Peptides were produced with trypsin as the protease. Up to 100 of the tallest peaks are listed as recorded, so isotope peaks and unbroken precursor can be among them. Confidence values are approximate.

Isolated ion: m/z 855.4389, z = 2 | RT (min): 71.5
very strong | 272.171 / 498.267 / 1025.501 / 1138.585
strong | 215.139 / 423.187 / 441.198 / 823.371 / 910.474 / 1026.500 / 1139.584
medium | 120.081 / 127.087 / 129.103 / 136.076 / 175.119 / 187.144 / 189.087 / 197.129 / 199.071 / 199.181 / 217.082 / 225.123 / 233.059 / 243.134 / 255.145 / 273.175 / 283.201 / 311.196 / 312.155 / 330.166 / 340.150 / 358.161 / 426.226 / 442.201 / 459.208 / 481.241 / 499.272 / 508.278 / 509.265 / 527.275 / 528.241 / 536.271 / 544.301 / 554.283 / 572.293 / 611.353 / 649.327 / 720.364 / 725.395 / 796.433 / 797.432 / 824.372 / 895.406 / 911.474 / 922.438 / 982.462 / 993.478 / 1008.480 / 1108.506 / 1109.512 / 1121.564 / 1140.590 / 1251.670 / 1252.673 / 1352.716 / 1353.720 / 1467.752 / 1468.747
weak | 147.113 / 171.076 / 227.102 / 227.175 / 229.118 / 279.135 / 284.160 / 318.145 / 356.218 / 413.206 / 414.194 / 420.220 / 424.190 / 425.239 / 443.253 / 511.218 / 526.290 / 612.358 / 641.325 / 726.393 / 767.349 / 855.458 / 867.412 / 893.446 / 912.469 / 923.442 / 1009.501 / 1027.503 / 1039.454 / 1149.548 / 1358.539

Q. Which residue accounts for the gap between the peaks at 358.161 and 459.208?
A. Observed difference: 101.047. Matching residue: threonine (T). Residue mass: 101.048.

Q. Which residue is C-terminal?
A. R = arginine.

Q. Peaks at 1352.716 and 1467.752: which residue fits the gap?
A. A gap of 115.036 fits aspartate (D), residue mass 115.027.

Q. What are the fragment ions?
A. 272.171 [y2], 498.267 [y4], 1138.585 [y10], 1025.501 [y9], 910.474 [y8], 441.198 [b4-H2O], 215.139 [a2], 1139.584 [y10 13C], 1026.500 [y9 13C], 225.123 [b2-H2O], 796.433 [y7], 217.082 [internal DT], 911.474 [y8 13C], 1251.670 [y11], 243.134 [b2], 340.150 [b3-H2O], 499.272 [y4 13C], 459.208 [b4], 725.395 [y6], 255.145 [y2-NH3], 175.119 [y1], 611.353 [y5], 330.166 [a3], 199.071 [internal DT-H2O], 554.283 [b5-H2O], 481.241 [y4-NH3], 1252.673 [y11 13C], 1352.716 [y12], 189.087 [internal DT-CO], 572.293 [b5], 1467.752 [y13], 358.161 [b3], 273.175 [y2 13C], 1468.747 [y13 13C], 199.181 [internal LL-CO], 544.301 [a5], 1008.480 [y9-NH3], 797.432 [y7 13C], 1353.720 [y12 13C], 1121.564 [y10-NH3], 442.201 [b4-H2O 13C], 1140.590 [y10 13C2], 893.446 [y8-NH3], 229.118 [internal LD], 443.253 [internal LDTL], 612.358 [y5 13C], 227.102 [internal PE], 726.393 [y6 13C], 1027.503 [y9 13C2], 227.175 [internal LL], 912.469 [y8 13C2]

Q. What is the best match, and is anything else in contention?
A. ELDTLLDNANIPEPR, very strong, 99%